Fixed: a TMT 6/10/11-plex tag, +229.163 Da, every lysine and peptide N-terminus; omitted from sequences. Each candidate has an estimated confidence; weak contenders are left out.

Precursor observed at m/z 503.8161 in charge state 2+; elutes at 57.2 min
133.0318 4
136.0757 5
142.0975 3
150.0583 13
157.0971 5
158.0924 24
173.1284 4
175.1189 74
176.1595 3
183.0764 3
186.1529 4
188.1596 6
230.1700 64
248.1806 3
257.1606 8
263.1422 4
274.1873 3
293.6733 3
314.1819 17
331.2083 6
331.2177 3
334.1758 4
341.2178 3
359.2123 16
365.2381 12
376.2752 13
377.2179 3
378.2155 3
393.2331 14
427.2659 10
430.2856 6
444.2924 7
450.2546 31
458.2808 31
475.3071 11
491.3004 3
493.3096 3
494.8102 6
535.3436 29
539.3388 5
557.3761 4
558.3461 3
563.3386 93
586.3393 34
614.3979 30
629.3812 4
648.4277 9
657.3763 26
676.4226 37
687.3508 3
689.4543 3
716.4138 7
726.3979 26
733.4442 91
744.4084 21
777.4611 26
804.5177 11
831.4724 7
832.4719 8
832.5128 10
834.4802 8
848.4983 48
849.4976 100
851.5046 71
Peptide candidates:
1. YGLIGVR (0.99)
PTMs: only the fixed ones
Mass error: +0.2 ppm
Backbone bonds with an ion: 6 of 6
Source protein: Short stop, isoform H (shot, A1Z9J3)
Position in protein: 5669-5675
Protein's organism: Drosophila melanogaster
Stretches of unproven order: none
Fragment matches:
136.08: imm Y
157.10: internal GV
158.09: y1-NH3
175.12: y1
230.17: cleaved tag
257.16: y2-NH3
274.19: y2
314.18: y3-NH3
331.21: y3
341.22: internal GLIG
365.24: a1
393.23: b1
427.27: y4-NH3
444.29: y4
450.25: b2
494.81: precursor-H2O^2
535.34: a3
557.38: y5
563.34: b3
614.40: y6
648.43: a4
676.42: b4
733.44: b5
804.52: a6
832.51: b6

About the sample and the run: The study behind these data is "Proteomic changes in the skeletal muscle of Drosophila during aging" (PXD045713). Taxonomy: Drosophila melanogaster. Conditions of this sample: run type: fraction series; strain: w1118; material: thorax (skeletal muscle), male; mixed conditions: age 1 week and 8 weeks; fraction: 9. Digestion of the proteins employed trypsin. These are HCD spectra acquired on Orbitrap Fusion.